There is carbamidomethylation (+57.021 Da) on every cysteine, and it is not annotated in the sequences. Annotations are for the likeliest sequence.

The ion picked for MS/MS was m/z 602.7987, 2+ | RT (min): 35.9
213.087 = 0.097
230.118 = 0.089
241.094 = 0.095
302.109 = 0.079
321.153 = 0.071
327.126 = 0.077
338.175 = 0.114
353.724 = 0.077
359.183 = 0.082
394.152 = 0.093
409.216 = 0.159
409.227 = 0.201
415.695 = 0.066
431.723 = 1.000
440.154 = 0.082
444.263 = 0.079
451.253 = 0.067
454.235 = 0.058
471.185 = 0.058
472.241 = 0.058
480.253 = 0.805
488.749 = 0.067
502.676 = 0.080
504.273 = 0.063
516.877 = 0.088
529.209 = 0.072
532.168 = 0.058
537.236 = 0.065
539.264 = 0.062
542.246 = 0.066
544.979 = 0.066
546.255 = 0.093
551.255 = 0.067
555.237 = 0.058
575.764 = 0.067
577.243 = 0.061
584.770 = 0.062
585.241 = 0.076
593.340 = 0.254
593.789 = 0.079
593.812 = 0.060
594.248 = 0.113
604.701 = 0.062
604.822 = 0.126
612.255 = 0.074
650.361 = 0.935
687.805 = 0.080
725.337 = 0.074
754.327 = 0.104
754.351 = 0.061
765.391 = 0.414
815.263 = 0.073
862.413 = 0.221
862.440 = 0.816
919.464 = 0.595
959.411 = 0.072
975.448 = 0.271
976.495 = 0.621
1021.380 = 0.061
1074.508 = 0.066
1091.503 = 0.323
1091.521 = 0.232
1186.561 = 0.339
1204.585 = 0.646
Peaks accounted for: 409.216 [y3 +AYR], 480.253 [y4 +A], 593.340 [y5 +L], 650.361 [y6 +G], 765.391 [y7 +D], 862.440 [y8 +P], 431.723 [y8(2+)], 919.464 [y9 +G], 976.495 [y10 +G], 488.749 [y10(2+)], 1091.503 [y11 +D], 546.255 [y11(2+)], 555.237 [b6], 612.255 [b7 +G], 725.337 [b8 +L], 321.153 [y2-NH3], 537.236 [b6-H2O], 594.248 [b7-H2O], 593.789 [precursor-H2O(2+)], 1204.585 [precursor], 213.087 [int. PD], 327.126 [int. DGGP]
Best candidate: LDGGPDGLAAYR
Match confidence: secure
Elemental formula: C52H81N15O18
Precursor mass error: -4.6 ppm
Bond coverage: 9 of 11
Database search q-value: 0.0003
Source protein: Release factor glutamine methyltransferase (prmC, Q9A9T7)
Protein positions: 214-225
Organism: Caulobacter vibrioides
Precursor neutral mass: 1203.583 Da
Termini: one end was not made by the enzyme

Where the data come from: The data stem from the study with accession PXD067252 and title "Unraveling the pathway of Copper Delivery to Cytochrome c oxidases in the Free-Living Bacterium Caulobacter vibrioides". Sample origin: Caulobacter vibrioides NA1000. Sample details: strain: NA1000; material: whole cells. The protease here was trypsin. The spectra were recorded on timsTOF Pro.